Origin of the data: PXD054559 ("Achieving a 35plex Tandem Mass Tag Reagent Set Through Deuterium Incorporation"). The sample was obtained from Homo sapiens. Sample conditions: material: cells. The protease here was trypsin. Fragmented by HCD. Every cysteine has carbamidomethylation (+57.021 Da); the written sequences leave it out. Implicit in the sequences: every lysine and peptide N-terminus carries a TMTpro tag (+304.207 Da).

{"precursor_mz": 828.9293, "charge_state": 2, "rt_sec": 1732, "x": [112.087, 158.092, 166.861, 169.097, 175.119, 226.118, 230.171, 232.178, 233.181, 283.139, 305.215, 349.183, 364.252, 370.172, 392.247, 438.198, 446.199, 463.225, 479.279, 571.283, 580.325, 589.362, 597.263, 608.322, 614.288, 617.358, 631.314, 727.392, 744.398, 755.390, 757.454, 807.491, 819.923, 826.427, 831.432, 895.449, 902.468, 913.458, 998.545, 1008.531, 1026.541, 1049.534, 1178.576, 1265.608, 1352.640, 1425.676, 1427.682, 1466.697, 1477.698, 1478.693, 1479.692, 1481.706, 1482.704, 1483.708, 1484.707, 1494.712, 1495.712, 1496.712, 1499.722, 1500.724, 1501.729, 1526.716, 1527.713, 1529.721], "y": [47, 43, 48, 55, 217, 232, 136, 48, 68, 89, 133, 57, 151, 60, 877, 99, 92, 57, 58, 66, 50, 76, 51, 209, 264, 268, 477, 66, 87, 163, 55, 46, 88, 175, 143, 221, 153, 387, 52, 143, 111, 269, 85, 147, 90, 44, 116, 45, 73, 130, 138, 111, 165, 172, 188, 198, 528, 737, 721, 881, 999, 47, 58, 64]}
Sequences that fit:
* SSEFASIPANSSR [0.99]
Calculated monoisotopic mass: 1655.8440 Da; Precursor mass error: +0.1 ppm; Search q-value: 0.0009; Protein match: G2 and S phase-expressed protein 1 (GTSE1, Q9NYZ3); Measured neutral mass: 1655.844 Da
Fragment matches:
mz,ion
112.09,imm R-NH3
158.09,y1-NH3
175.12,y1
283.14,internal PAN
305.22,whole tag
349.18,y3
364.25,a1
370.17,internal PANS
392.25,b1
446.20,y4-NH3
463.23,y4
479.28,b2
580.33,a3
608.32,b3
614.29,y6-NH3
631.31,y6
727.39,a4
744.40,y7
755.39,b4
819.92,p-H2O^2
826.43,b5
831.43,y8
895.45,b6-H2O
902.47,y9
913.46,b6
998.55,a7
1008.53,b7-H2O
1026.54,b7
1049.53,y10
1178.58,y11
1265.61,y12